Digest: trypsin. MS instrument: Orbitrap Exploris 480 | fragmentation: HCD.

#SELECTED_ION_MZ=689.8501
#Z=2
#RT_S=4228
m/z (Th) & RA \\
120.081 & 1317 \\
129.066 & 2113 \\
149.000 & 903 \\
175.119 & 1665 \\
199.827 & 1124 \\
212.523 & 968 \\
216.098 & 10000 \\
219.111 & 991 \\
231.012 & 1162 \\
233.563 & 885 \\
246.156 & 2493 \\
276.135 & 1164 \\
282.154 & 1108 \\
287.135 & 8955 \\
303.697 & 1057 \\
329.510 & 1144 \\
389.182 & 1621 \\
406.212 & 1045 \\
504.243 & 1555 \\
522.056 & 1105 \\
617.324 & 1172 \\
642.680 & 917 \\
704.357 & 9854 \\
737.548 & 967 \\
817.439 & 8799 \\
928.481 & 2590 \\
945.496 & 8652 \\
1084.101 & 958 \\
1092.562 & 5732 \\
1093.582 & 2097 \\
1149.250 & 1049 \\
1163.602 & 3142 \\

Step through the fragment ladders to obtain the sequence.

From precursor m/z 689.8501 and charge 2+, the neutral mass comes to 1377.686 Da.

Start at 19.018 (water plus a proton) and follow the y series from the C-terminus:
y1 175.119: +156.101 = R
y2 246.156: +71.037 = A
y4 504.243: +258.087 = maybe E + E
y5 617.324: +113.081 = L/I
y6 704.357: +87.033 = S
y7 817.439: +113.082 = L/I
y8 945.496: +128.057 = Q
y9 1092.562: +147.066 = F
y10 1163.602: +71.040 = A
From the last y ion to the intact peptide (MH+): 215.09 = a gap (could be N + T, or Q + S, in either order)

b ladder, read from the N-terminal end, beginning with a proton (1.007):
b2 216.098: +215.091 = a gap (could be N + T, or Q + S, in either order)
b3 287.135: +71.037 = A

These singly charged ions give only part of the sequence: <215.091>AFQLSL<258.087>AR. Each L may be isoleucine.

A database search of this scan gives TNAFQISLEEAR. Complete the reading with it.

215.091 = TN (calculated 215.091)
258.087 = EE (calculated 258.085)
Total: 1377.689 Da calculated, 1377.686 Da from the precursor.

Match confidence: high, 99%
Peak annotations: {"y1": 175.12, "y2": 246.16, "y4": 504.24, "y5": 617.32, "y6": 704.36, "y7": 817.44, "y8": 945.50, "y9": 1092.56, "y10": 1163.60, "b2": 216.10, "b3": 287.14, "y8-NH3": 928.48, "internal AF": 219.11, "internal FQ": 276.14, "imm F": 120.08}